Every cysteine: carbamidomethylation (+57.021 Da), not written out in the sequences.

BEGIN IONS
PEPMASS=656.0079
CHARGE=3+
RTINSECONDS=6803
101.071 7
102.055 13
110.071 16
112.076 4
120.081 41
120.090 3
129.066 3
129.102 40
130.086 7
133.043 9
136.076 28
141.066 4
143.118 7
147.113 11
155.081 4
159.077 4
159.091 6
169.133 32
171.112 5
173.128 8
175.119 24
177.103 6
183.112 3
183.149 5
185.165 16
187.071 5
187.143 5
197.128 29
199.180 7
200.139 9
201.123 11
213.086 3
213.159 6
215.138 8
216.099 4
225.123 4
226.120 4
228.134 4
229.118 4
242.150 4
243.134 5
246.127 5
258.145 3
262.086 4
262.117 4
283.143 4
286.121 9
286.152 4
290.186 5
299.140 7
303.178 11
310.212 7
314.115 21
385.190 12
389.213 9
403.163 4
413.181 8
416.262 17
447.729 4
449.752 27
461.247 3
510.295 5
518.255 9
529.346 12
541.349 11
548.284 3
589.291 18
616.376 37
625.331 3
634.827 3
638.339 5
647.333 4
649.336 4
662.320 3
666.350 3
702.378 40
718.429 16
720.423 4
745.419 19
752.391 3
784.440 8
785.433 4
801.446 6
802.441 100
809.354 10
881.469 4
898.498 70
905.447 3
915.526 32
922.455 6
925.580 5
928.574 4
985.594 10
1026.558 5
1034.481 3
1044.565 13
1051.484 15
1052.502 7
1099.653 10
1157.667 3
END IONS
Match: AKNFSTCLELGESLLQR
ID confidence: near certain, 99%
Runners-up: none
Mods: only the fixed ones
Precursor mass error: +1.5 ppm
Share of listed intensity explained: 52%
Bonds covered: 14 of 16
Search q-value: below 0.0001
From protein: Spectrin beta chain, erythrocytic (Sptb, P15508)
Organism: Mus musculus
What each peak is: immonium Q at 101.071, immonium E at 102.055, immonium F at 120.081, immonium C(cam) at 133.043, int LG-CO at 143.118, int GE-CO at 159.077, int LG at 171.112, int SL-CO at 173.128, y(1) at 175.119, b(2)-NH3 at 183.112, int GE at 187.071, b(2) at 200.139, int SL at 201.123, int LE-CO at 215.138, int LE-H2O at 225.123, int LQ at 242.150, int LE at 243.134, int TC at 262.086, int NF at 262.117, y(2)-NH3 at 286.152, y(2) at 303.178, int CLE at 403.163, y(3) at 416.262, y(8)-NH3^2+ at 449.752, b(4) at 461.247, y(4) at 529.346, b(5) at 548.284, y(5) at 616.376, b(6) at 649.336, y(6) at 745.419, y(7)-H2O at 784.440, y(7) at 802.441, b(7) at 809.354, y(8)-NH3 at 898.498, y(8) at 915.526, b(8) at 922.455, y(9)-H2O at 1026.558, y(9) at 1044.565, b(9) at 1051.484, y(10) at 1157.667

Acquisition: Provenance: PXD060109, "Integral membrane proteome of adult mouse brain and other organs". This sample is of Mus musculus origin. Sample details: genotype: wild type; material: lung; extract: integral membrane fraction (carbonate-extracted); time: adult. The protease used was trypsin.